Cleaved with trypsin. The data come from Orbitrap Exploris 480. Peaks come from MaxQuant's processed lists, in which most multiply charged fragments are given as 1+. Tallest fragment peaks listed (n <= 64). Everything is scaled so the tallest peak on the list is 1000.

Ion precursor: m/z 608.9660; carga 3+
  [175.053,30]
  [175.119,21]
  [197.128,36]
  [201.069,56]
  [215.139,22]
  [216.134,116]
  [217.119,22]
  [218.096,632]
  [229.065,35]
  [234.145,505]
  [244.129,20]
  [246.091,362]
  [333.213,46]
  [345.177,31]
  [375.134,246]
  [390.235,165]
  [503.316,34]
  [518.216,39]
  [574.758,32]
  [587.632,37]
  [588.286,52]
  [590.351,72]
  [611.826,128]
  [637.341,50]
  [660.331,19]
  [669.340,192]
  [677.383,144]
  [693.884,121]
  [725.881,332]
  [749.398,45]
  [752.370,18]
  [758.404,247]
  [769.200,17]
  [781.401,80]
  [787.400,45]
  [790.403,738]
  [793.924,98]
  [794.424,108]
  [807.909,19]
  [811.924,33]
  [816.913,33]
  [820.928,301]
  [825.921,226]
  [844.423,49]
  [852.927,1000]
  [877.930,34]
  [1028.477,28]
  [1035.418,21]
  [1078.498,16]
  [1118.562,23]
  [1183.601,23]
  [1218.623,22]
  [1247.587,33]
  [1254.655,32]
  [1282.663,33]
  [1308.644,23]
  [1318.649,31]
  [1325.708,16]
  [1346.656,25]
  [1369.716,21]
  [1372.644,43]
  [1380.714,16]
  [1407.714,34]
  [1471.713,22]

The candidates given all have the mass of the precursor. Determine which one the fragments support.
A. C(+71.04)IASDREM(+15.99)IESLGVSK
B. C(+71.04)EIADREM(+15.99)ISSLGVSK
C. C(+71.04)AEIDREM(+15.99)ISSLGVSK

Select C (C(+71.04)AEIDREM(+15.99)ISSLGVSK).

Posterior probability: 90%
Assignments:
790.403 → y14²⁺
218.096 → a2
234.145 → y2
246.091 → b2
725.881 → y13²⁺
758.404 → y14-CH4SO²⁺
375.134 → b3
825.921 → y15²⁺
669.340 → y12²⁺
390.235 → y4
677.383 → y7
611.826 → y11²⁺
693.884 → y13-CH4SO²⁺
216.134 → y2-H2O
794.424 → y15-CH4SO²⁺ 13C
793.924 → y15-CH4SO²⁺
781.401 → y14-H2O²⁺
590.351 → y6
637.341 → y12-CH4SO²⁺
333.213 → y3
518.216 → b8²⁺
587.632 → prec-CH4SO³⁺
503.316 → y5
816.913 → y15-H2O²⁺
574.758 → b9²⁺
345.177 → int SSLG
217.119 → y2-NH3
1035.418 → b8
244.129 → int GVS
660.331 → y12-H2O²⁺